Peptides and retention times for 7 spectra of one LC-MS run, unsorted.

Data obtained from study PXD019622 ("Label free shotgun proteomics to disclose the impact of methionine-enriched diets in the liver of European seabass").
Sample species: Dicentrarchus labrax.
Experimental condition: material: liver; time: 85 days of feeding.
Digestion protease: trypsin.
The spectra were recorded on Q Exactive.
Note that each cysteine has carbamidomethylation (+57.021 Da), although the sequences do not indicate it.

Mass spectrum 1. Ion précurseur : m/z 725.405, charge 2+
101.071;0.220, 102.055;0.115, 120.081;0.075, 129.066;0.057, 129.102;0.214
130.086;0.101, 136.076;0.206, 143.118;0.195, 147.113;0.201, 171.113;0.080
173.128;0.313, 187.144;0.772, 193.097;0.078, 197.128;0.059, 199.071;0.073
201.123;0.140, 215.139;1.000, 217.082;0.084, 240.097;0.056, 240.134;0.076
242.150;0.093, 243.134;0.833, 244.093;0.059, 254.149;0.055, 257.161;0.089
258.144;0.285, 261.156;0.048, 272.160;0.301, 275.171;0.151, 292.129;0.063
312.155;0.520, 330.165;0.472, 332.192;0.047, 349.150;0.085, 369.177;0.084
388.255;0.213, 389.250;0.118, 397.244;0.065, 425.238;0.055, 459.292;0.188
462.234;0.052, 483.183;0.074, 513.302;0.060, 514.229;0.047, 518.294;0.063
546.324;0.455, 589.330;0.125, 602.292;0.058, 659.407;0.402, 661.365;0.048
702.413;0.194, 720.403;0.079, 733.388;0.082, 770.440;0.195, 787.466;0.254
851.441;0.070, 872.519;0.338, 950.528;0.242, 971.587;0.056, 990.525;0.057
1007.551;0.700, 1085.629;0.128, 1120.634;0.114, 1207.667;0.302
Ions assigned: {"101.071": "imm. Q", "102.055": "imm. E", "129.102": "y1-H2O", "130.086": "y1-NH3", "136.076": "imm. Y", "143.118": "internal LG-CO", "147.113": "y1", "171.113": "internal LG", "173.128": "internal SL-CO", "199.071": "internal ES-H2O", "201.123": "internal SL", "215.139": "a2", "217.082": "internal ES", "242.150": "internal QL", "243.134": "b2", "257.161": "y2-H2O", "258.144": "y2-NH3", "275.171": "y2", "292.129": "internal YQ", "312.155": "b3-H2O", "330.165": "b3", "349.150": "internal GYQ", "388.255": "y3", "425.238": "b4-H2O", "459.292": "y4", "462.234": "internal LGYQ", "546.324": "y5", "659.407": "y6", "770.440": "y7-NH3", "787.466": "y7", "950.528": "y8", "990.525": "y9-NH3", "1007.551": "y9", "1120.634": "y10", "1207.667": "y11"}
Interpretation: IESLGYQLSALQK
Est. probability: 90%
Probable second peptide in the scan: TLGLSDSGEEVNVGILAEGGKK/3 at m/z 725.05, with b3 272.160, y4 389.250, y5 518.294, y6 589.330, y7 702.413, y9 872.519, y10 971.587, y11 1085.629
Elution time: 90.2 minutes

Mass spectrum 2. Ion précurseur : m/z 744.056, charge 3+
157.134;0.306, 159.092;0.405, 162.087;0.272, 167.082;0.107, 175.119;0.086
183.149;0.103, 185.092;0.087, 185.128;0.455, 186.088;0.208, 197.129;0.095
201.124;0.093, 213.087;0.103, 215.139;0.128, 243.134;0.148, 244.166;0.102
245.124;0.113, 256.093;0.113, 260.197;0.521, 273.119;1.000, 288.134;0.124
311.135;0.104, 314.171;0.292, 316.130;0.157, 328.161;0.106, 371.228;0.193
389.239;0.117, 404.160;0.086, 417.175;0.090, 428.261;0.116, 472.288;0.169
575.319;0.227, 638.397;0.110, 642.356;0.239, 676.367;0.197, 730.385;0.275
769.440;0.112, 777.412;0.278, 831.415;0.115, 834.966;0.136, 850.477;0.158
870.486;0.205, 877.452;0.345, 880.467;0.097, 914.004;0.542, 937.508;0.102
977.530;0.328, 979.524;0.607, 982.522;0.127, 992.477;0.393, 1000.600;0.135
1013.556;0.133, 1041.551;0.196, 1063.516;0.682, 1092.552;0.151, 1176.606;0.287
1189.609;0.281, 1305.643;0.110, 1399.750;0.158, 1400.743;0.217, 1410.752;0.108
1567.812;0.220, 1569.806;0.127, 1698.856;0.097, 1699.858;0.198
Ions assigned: {"157.134": "internal AI-CO", "159.092": "imm. W", "185.092": "internal PD-CO", "185.128": "internal AI", "186.088": "internal GQ", "197.129": "internal LT-H2O", "201.124": "internal SL", "213.087": "internal PD", "215.139": "internal LT", "243.134": "internal EI", "245.124": "a3", "256.093": "b3-NH3", "260.197": "y2", "273.119": "b3", "288.134": "internal TW", "316.130": "internal WE", "371.228": "y3-H2O", "389.239": "y3", "404.160": "b4", "417.175": "internal TWE", "428.261": "internal SAIR", "575.319": "y4", "676.367": "y5", "777.412": "y6", "831.415": "b8", "834.966": "y14++", "870.486": "y15++", "914.004": "y16++", "977.530": "y8", "979.524": "y17++", "1013.556": "a10", "1041.551": "b10", "1092.552": "y9", "1189.609": "y10", "1399.750": "y12", "1400.743": "y12 M+1"}
Interpretation: SGQMSAIRPLPDSLTTWEIK
Est. probability: 99%
Elution time: 108.6 minutes

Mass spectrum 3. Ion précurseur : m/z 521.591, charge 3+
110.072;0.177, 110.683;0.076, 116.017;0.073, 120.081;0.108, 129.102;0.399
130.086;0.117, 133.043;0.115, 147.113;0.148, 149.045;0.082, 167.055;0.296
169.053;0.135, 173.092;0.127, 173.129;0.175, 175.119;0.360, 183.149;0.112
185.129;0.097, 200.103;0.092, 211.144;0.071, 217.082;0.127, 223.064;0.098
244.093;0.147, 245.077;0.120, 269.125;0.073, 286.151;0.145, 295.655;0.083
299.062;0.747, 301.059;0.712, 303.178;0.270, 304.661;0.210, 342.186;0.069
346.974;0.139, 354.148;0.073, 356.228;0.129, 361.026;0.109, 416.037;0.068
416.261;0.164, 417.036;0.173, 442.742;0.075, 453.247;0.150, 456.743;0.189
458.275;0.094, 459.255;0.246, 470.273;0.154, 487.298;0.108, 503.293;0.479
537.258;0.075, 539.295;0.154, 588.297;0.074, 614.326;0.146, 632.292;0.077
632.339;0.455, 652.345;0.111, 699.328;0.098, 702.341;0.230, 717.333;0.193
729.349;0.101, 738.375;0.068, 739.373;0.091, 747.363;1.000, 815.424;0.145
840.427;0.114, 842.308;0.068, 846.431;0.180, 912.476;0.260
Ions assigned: {"133.043": "imm. C(cam)", "175.119": "y1", "286.151": "y2-NH3", "303.178": "y2", "356.228": "b3", "416.261": "y3", "453.247": "b4-NH3", "470.273": "b4", "503.293": "y4", "614.326": "y5-H2O", "632.339": "y5", "699.328": "b6-H2O", "717.333": "b6", "729.349": "y6-H2O", "747.363": "y6", "846.431": "y7"}
Interpretation: KNINCSVDESLQR
Est. probability: 99%
Probable second peptide in the scan: MPINEPASGK/2 at m/z 522.26, with y1 147.113, b3 342.186, y5 459.255, y6 588.297, y7 702.341, y8 815.424, y9 912.476
Elution time: 26.9 minutes

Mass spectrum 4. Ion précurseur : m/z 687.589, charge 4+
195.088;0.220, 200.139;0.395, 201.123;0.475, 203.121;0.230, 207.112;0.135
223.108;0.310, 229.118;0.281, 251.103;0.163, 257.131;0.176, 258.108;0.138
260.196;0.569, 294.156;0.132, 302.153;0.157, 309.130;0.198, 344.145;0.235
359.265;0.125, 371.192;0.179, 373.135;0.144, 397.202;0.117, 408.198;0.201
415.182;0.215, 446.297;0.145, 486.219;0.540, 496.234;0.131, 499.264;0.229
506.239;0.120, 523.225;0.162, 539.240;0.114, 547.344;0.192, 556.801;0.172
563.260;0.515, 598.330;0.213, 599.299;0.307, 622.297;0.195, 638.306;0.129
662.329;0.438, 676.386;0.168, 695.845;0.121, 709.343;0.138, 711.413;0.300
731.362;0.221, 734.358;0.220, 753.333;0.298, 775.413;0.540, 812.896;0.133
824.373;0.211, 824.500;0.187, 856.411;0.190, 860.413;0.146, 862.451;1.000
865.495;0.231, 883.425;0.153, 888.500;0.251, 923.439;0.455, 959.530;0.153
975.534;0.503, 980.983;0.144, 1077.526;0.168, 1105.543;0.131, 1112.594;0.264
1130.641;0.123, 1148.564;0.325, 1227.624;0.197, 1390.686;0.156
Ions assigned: {"260.196": "y2", "294.156": "internal VGH", "302.153": "b3", "309.130": "internal GHN", "359.265": "y3", "408.198": "internal VGHN", "446.297": "y4", "547.344": "y5", "556.801": "y10++", "676.386": "y6", "695.845": "y12++", "709.343": "b7", "731.362": "y13++", "812.896": "y14++", "856.411": "y15++", "862.451": "y8", "883.425": "y24+++", "923.439": "b9", "975.534": "y9", "1105.543": "b11-H2O", "1112.594": "y10", "1227.624": "y11", "1390.686": "y12"}
Interpretation: VAMVGHNVDLSYAYDHLGEETSVLK
Est. probability: 99%
Elution time: 104.3 minutes

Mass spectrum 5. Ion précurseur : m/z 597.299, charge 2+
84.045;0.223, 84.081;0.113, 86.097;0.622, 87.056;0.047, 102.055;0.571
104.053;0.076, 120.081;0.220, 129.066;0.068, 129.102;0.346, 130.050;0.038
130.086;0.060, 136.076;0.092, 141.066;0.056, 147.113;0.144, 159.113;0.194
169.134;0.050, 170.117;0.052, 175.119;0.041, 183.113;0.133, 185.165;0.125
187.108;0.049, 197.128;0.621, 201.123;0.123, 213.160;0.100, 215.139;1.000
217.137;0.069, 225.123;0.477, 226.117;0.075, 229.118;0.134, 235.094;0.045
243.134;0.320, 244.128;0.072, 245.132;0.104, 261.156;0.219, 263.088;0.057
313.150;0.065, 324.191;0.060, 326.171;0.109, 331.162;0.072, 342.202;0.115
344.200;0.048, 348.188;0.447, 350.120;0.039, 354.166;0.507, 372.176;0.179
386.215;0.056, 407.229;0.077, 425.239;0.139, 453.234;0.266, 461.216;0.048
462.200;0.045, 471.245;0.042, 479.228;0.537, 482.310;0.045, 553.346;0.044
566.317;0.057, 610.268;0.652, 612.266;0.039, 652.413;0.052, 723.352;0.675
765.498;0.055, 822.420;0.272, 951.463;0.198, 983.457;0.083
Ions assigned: {"84.045": "imm. E-H2O", "84.081": "imm. K-NH3", "86.097": "imm. L/I", "87.056": "imm. N", "102.055": "a1", "104.053": "imm. M", "129.102": "y1-H2O", "130.086": "y1-NH3", "147.113": "y1", "185.165": "internal VL-CO", "201.123": "internal EV-CO", "213.160": "internal VL", "215.139": "a2", "217.137": "internal LM-CO", "225.123": "b2-H2O", "229.118": "internal EV", "235.094": "internal MM-CO", "243.134": "b2", "244.128": "y2-NH3", "245.132": "internal LM", "261.156": "y2", "263.088": "internal MM", "324.191": "internal LEV-H2O", "331.162": "y3-NH3", "342.202": "internal LEV", "344.200": "internal VLM", "348.188": "y3", "350.120": "internal MMS", "354.166": "b3-H2O", "372.176": "b3", "453.234": "b4-H2O", "461.216": "y4-H2O", "462.200": "y4-NH3", "471.245": "b4", "479.228": "y4", "566.317": "b5-H2O", "610.268": "y5", "723.352": "y6", "822.420": "y7", "951.463": "y8"}
Interpretation: ELEVLMMSNK
Est. probability: 99%
Elution time: 85.6 minutes

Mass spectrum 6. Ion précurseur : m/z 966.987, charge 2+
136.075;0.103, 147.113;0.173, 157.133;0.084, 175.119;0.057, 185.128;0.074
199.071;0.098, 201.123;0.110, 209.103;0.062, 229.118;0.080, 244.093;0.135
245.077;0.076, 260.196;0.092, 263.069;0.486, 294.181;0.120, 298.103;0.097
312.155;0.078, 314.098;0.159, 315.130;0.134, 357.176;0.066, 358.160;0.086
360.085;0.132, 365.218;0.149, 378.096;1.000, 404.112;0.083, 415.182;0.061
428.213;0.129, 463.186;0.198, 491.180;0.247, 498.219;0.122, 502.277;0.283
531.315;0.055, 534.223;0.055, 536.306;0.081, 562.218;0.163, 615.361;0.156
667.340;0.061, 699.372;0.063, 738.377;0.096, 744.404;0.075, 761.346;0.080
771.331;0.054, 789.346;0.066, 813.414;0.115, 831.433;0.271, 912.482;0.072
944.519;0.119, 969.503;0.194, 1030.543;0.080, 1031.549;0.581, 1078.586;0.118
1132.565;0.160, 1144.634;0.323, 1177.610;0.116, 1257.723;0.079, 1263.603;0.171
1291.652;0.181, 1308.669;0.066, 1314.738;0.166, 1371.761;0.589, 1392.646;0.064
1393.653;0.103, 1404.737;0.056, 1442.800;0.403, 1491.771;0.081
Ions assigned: {"147.113": "y1", "157.133": "internal LA-CO", "185.128": "internal LA", "199.071": "b2-CH4SO", "201.123": "internal IS", "209.103": "internal HA", "229.118": "internal DL", "263.069": "b2", "294.181": "y2", "314.098": "b3-CH4SO", "357.176": "internal DLAG", "360.085": "b3-H2O", "365.218": "y3", "378.096": "b3", "415.182": "internal DDLA", "463.186": "a4", "491.180": "b4", "498.219": "b5-CH4SO", "502.277": "y4", "534.223": "a5", "562.218": "b5", "615.361": "y5", "744.404": "y6", "761.346": "a8", "771.331": "b8-H2O", "789.346": "b8", "831.433": "y7", "944.519": "y8", "1031.549": "y9", "1144.634": "y10", "1257.723": "y11", "1314.738": "y12", "1371.761": "y13", "1442.800": "y14"}
Interpretation: M(ox)DDLAGGLISLSELHAFK
Est. probability: 99%
Elution time: 129.3 minutes

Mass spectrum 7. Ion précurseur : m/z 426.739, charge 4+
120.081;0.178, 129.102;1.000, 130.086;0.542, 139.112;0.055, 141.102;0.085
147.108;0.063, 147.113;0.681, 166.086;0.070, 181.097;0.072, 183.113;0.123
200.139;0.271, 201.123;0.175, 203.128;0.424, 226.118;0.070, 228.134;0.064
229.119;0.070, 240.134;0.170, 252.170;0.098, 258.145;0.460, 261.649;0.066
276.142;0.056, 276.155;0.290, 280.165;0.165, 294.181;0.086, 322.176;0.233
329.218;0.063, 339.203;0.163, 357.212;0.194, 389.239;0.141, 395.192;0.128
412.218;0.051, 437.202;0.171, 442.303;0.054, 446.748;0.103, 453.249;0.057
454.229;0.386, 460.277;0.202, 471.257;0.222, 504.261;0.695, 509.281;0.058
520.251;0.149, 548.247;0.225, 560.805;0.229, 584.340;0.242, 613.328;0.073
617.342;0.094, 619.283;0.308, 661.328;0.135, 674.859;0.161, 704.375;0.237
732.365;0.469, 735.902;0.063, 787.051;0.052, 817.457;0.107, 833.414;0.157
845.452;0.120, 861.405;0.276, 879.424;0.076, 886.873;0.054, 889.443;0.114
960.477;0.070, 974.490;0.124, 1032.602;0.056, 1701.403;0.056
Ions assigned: {"120.081": "imm. F", "129.102": "y1-H2O", "130.086": "y1-NH3", "147.113": "y1", "200.139": "a2", "201.123": "internal DL-CO", "228.134": "b2", "229.119": "internal DL", "258.145": "y2-H2O", "276.155": "y2", "339.203": "b3-NH3", "357.212": "internal LKD", "389.239": "y3", "446.748": "y7++", "453.249": "b4-H2O", "454.229": "b4-NH3", "460.277": "y4", "471.257": "b4", "504.261": "y8++", "548.247": "internal DRFE", "560.805": "y9++", "584.340": "b5", "617.342": "y10++", "674.859": "y11++"}
Interpretation: NLKDLLDRFEALEK
Est. probability: 99%
Elution time: 128.2 minutes